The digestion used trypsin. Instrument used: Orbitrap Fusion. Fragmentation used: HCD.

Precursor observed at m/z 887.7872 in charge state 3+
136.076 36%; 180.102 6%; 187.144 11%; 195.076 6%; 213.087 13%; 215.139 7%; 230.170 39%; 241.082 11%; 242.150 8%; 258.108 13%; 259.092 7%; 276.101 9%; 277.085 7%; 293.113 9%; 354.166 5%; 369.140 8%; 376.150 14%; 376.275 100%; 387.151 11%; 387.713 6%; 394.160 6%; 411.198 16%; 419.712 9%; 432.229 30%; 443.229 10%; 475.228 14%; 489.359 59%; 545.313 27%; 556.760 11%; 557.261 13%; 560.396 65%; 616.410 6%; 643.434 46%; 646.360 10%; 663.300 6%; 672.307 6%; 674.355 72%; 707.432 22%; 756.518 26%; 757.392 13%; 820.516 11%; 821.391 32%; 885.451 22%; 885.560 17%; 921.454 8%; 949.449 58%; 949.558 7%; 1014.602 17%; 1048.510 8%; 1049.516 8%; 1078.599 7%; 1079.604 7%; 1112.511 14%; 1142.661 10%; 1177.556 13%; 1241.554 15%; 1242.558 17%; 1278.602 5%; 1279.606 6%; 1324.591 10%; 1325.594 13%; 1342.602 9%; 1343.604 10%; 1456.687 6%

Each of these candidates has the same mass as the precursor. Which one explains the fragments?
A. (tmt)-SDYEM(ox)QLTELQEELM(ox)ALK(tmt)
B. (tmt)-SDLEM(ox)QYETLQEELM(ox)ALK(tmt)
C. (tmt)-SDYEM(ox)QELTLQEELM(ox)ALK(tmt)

Answer: B
Matched b and y ions by option: 10 for A, 15 for B and 10 for C.

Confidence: firm
Assignments: 136.076 immonium Y; 187.144 int(TL-CO); 215.139 int(TL); 230.170 intact tag; 241.082 int(EE-H2O); 242.150 int(LQ); 258.108 int(QE); 259.092 int(EE); 276.101 int(M(ox)Q); 277.085 int(EM(ox)); 293.113 int(YE); 369.140 int(QEE-H2O); 376.150 int(YET-H2O); 376.275 y1; 387.151 int(QEE); 394.160 int(YET); 432.229 b2; 489.359 y2; 545.313 b3; 560.396 y3; 643.434 y4-CH4SO; 646.360 a4; 674.355 b4; 707.432 y4; 756.518 y5-CH4SO; 757.392 b5-CH4SO; 820.516 y5; 821.391 b5; 885.451 b6-CH4SO; 885.560 y6-CH4SO; 921.454 a6; 949.449 b6; 949.558 y6; 1014.602 y7-CH4SO; 1048.510 b7-CH4SO; 1049.516 b7-CH4SO 13C; 1078.599 y7; 1079.604 y7 13C; 1112.511 b7; 1142.661 y8-CH4SO; 1177.556 b8-CH4SO; 1241.554 b8; 1242.558 b8 13C; 1278.602 b9-CH4SO; 1279.606 b9-CH4SO 13C; 1324.591 b9-H2O; 1325.594 b9-H2O 13C; 1342.602 b9; 1343.604 b9 13C